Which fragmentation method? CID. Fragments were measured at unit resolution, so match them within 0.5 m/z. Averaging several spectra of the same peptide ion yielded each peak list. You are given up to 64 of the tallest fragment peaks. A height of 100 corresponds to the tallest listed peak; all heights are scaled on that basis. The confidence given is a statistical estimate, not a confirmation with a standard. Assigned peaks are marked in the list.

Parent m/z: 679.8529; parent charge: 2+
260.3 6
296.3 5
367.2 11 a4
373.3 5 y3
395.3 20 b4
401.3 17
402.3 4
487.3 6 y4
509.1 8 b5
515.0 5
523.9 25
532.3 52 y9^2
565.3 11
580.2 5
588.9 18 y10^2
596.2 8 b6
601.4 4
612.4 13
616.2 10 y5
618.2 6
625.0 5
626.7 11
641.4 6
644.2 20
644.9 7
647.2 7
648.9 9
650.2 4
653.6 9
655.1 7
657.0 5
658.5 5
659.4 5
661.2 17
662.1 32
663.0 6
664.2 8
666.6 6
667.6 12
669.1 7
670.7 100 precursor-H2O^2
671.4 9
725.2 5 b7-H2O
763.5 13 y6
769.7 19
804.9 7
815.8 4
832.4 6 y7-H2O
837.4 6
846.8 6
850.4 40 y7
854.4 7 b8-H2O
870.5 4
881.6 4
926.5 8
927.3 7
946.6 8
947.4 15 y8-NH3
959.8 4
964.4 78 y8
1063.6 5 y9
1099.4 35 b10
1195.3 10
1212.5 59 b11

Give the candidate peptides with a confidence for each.
Q(pyro)AIVNSM(ox)ENLIK [99%]

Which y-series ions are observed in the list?
y3, y4, y5, y6, y7, y8, y9 and y10.

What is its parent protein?
Dihydroxyacetone kinase 1 (dak1, O13902), residues 388 to 399.

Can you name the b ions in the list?
b4, b5, b6, b10 and b11.